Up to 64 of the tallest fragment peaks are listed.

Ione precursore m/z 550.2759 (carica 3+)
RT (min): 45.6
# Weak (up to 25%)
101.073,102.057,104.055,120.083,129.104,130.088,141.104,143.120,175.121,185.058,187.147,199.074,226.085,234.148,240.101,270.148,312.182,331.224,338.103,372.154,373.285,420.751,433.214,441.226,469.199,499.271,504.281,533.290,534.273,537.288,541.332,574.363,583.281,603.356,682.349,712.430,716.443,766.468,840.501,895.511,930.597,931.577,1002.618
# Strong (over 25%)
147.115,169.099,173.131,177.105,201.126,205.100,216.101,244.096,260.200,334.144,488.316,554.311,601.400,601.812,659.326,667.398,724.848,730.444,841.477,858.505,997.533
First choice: SLMDEELLEEERR, 0.99
Modified residues: none; Bonds covered: 6 of 12; Neutral mass: 1647.806 Da; Residues whose order the peaks leave open: S1-L2, E6-E11
Peak assignments:
- 175.121: y1 +R
- 331.224: y2 +R
- 537.288: y8^2
- 601.812: y9^2 +E
- 659.326: y10^2 +D
- 724.848: y11^2 +M
- 201.126: b2 +SL
- 173.131: a2
- 102.057: Imm-E
- 104.055: Imm-M
Probably co-isolated: GFEVILEHR, charge 2, m/z 550.31; its peaks: b2 205.100, y2 312.182, b3 334.144, b4 433.214, y3 441.226, y4 554.311, y5 667.398, y6 766.468, y7 895.511

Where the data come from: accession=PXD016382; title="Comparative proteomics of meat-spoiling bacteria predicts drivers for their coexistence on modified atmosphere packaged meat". Conditions of this sample: material: bacterial cells; medium: meat simulation medium; time: exponential growth phase. The proteins were cleaved with trypsin. MS instrument: Q Exactive HF-X | fragmentation: HCD.